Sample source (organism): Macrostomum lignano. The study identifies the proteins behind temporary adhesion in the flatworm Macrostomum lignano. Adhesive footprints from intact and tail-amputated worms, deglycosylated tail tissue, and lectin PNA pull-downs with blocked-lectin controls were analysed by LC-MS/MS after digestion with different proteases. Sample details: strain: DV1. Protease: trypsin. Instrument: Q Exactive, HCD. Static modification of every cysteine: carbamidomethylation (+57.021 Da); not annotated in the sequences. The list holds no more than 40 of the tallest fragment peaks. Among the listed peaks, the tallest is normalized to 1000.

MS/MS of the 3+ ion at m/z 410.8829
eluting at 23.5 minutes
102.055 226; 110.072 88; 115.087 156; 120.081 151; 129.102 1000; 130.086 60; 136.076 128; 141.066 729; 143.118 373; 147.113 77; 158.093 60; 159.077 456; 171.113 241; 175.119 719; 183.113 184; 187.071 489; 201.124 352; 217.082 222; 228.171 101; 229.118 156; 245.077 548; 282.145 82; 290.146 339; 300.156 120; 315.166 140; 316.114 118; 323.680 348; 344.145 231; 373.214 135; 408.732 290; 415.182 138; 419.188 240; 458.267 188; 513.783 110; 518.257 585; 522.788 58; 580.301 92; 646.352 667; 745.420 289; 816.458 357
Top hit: ADEVAVKVEDR
P(correct): 99%
Precursor mass error: +1.4 ppm; Explained intensity: 77%; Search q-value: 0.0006; Precursor neutral mass: 1229.627 Da; Stretches of unproven order: none
Interpreted peaks: 102.06 immonium E; 143.12 internal-VA-28; 158.09 y1-17; 159.08 a2; 171.11 internal-VA; 175.12 y1; 187.07 b2; 201.12 internal-EV-28; 217.08 internal-DE-28; 228.17 internal-VK; 229.12 internal-EV; 245.08 internal-DE; 282.15 internal-EVA-18; 290.15 y2; 300.16 internal-EVA; 315.17 y5-17^2+; 316.11 b3; 323.68 y5^2+; 344.15 internal-DEV; 373.21 y6^2+; 408.73 y7^2+; 415.18 b4; 419.19 y3; 458.27 y8^2+; 513.78 y9-18^2+; 518.26 y4; 522.79 y9^2+; 580.30 y10^2+; 646.35 y5; 745.42 y6; 816.46 y7